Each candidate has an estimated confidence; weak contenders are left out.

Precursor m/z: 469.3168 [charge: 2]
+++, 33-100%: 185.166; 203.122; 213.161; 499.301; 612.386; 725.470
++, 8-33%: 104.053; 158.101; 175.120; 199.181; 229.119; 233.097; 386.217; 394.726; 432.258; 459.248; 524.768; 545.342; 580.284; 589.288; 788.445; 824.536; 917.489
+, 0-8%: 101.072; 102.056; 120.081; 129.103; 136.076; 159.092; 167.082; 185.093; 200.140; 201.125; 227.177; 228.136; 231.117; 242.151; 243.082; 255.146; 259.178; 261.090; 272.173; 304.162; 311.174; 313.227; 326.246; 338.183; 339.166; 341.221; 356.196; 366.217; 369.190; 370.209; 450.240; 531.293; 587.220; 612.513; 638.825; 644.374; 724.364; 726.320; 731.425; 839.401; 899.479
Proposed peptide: LVILINPR (confidence 0.99)
Precursor mass error: +7.5 ppm
Share of listed intensity explained: 48%
Cleavages seen: 7 of 7
Source protein: tRNA (adenine(58)-N(1))-methyltransferase TrmI (DVU_3053, Q726Q3)
Location: 7-14
Taxon: Nitratidesulfovibrio vulgaris
Residues the ladder does not order: none
Peaks accounted for: 175.120 = y1 +R | 272.173 = y2 +P | 386.217 = y3 +N | 499.301 = y4 +I | 612.386 = y5 +L | 725.470 = y6 +I | 824.536 = y7 +V | 213.161 = b2 +LV | 326.246 = b3 +I | 255.146 = y2-NH3 | 369.190 = y3-NH3 | 185.166 = a2 | 199.181 = internal-IL-CO | 200.140 = internal-IN-CO | 227.177 = internal-IL | 228.136 = internal-IN | 341.221 = internal-LIN
Another precursor seems to contribute: MVEMEGWLKER [z=3] - 231.117 = b2 | 304.162 = y2 | 432.258 = y3 | 545.342 = y4 | 731.425 = y5 | 788.445 = y6 | 917.489 = y7

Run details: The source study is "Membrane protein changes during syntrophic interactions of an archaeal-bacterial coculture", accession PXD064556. Organisms in this study: Nitratidesulfovibrio vulgaris str. Hildenborough and Methanococcus maripaludis S2. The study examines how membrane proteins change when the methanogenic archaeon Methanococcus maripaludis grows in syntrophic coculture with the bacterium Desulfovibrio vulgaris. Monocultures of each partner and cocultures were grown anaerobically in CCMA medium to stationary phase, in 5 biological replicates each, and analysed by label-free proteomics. Enzymatic digestion was performed using trypsin. MS/MS on Orbitrap Exploris 480, fragmentation by HCD.